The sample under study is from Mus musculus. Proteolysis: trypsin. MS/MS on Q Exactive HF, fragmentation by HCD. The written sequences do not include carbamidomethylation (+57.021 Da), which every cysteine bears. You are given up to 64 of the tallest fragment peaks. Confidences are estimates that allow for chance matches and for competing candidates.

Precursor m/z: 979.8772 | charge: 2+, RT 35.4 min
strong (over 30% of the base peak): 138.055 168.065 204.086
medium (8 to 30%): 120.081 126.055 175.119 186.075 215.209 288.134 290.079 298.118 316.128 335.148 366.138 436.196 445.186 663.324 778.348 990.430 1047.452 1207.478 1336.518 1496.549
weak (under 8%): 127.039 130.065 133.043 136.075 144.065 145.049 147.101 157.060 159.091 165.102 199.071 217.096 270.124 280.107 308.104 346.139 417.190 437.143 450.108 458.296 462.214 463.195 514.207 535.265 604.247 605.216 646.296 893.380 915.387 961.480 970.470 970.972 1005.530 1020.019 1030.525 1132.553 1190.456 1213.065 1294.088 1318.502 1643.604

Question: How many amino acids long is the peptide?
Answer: Residue count: 15.

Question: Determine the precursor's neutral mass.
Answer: 1957.740 Da, i.e. (m/z − 1.00728) × 2.

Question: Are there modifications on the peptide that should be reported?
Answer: Nope.

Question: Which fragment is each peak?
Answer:
175.119,y1 +R
335.148,y2 +C
436.196,y3 +T
535.265,y4 +V
663.324,y5 +Q
778.348,y6 +D
893.380,y7 +D
990.430,y8 +P
1047.452,y9 +G
1207.478,y10 +C
604.247,y10^2
1336.518,y11 +E
1496.549,y12 +C
1643.604,y13 +F
316.128,b2 +EW
463.195,b3 +F
646.296,y5-17
1190.456,y10-17
1318.502,y11-18
298.118,b2-18
445.186,b3-18
605.216,b4-18
288.134,a2
450.108,internal CEC
120.081,immonium F
133.043,immonium C(cam)
159.091,immonium W

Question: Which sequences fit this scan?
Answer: EWFCECGPDDQVTCR
P(correct): 99%

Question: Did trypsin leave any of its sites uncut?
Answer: Count: 0.

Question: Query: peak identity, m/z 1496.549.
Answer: The ion at m/z 1496.549 is y12, corresponding to the last 12 residues (CECGPDDQVTCR), charge 1+.

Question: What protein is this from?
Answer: Mucin-2 (Fcgbpl1, E9PVG8), residues 1991 to 2005.

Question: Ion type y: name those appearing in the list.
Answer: y1, y2, y3, y4, y5, y6, y7, y8, y9, y10, y11, y12 and y13.